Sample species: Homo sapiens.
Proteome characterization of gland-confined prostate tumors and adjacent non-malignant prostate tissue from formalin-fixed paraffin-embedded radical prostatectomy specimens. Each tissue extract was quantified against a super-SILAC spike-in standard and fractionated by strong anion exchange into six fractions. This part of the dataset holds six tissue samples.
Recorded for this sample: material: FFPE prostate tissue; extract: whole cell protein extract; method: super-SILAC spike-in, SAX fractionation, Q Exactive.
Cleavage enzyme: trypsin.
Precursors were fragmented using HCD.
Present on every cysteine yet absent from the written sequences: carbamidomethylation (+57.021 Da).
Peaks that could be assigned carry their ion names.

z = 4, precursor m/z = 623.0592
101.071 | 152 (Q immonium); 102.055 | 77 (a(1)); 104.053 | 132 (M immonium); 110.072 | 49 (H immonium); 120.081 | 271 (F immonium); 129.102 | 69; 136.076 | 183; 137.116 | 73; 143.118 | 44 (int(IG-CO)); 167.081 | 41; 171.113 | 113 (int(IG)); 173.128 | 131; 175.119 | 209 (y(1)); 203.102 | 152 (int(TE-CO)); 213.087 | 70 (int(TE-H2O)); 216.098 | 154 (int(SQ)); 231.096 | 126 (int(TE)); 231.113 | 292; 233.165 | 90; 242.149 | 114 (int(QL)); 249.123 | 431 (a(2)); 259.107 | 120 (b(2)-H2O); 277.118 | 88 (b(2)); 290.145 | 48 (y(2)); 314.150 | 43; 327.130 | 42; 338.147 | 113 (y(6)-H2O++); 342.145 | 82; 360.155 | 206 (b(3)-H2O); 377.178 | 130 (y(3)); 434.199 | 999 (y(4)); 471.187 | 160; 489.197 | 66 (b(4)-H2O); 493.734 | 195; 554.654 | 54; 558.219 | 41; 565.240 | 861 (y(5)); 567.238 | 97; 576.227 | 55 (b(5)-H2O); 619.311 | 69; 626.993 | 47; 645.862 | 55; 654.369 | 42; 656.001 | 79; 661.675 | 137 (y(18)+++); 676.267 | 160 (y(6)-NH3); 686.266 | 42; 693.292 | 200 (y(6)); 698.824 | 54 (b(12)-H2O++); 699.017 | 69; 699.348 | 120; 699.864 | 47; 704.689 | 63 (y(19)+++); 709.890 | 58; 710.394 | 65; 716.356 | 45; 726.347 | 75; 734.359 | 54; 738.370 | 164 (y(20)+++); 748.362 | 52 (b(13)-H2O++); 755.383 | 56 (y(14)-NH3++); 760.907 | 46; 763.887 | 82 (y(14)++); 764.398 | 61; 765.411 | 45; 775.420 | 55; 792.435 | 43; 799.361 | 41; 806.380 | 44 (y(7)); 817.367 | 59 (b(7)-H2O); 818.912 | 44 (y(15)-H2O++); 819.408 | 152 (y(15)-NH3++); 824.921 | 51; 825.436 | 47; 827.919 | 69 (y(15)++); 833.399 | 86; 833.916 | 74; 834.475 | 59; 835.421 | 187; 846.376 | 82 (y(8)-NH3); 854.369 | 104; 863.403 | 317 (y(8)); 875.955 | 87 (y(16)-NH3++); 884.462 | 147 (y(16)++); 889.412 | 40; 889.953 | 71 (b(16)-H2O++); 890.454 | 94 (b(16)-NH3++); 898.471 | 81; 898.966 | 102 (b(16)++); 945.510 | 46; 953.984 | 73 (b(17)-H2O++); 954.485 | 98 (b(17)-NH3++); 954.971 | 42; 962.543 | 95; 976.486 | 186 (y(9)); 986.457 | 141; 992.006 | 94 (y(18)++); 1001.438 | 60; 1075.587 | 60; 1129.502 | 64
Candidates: {"EFTESQLQEGKHVIGLQMGSN(+0.98)R": "high, 99%"}
Modifications: deamidation on N21
Theoretical neutral mass: 2488.2016 Da
Precursor error: +2.4 ppm
Explained intensity: 65%
Bond coverage: 15 of 21
Protein match: Transgelin (TAGLN, Q01995)
Position in protein: 162-183
Neutral mass: 2488.208 Da
Stretches of unproven order: E1-F2, S5-Q6, E9-V13